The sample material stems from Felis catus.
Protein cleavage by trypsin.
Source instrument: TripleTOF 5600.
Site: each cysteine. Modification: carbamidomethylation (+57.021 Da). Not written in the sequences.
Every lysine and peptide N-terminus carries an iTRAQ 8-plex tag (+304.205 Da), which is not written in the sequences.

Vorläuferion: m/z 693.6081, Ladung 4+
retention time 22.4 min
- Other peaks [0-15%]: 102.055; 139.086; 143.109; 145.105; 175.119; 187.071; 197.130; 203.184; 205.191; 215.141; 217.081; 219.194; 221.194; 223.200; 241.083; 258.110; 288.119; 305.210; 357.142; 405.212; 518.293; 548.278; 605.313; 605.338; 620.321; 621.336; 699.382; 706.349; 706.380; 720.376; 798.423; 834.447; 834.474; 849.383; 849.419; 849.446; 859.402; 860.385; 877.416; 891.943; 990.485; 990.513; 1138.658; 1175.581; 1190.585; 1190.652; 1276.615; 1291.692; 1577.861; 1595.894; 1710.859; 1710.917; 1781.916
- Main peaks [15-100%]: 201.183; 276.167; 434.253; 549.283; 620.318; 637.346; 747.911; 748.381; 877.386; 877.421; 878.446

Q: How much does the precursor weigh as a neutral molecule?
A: 2770.403 Da, from (m/z − 1.00728) × 4.

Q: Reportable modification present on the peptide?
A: No modification to report.

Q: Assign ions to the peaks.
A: 175.119 [y1], 276.167 [y2], 405.212 [y3], 518.293 [y4], 605.313 [y5], 706.380 [y6], 1138.658 [y7], 699.382 [y10^2+], 747.911 [y11^2+], 798.423 [y12^2+], 1710.859 [y13], 1781.916 [y14], 434.253 [b1], 549.283 [b2], 620.318 [b3], 748.381 [b4], 877.421 [b5], 990.513 [b6], 1577.861 [y12-H2O], 859.402 [b5-H2O], 860.385 [b5-NH3], 1175.581 [b17-NH3^2+], 187.071 [internal DA], 217.081 [internal DT], 258.110 [internal QE], 288.119 [internal ADT], 357.142 [internal PSGD], 102.055 [imm E]

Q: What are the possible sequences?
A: EDAQEIADTPSGDKTSLETR
Assignment confidence: firm, 99%

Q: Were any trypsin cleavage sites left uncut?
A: The enzyme failed to cut after K14, giving a count of 1.

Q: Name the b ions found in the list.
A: b1, b2, b3, b4, b5 and b6.

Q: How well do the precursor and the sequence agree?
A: The calculated m/z equals 693.6093; accordingly, the error equals -1.8 ppm.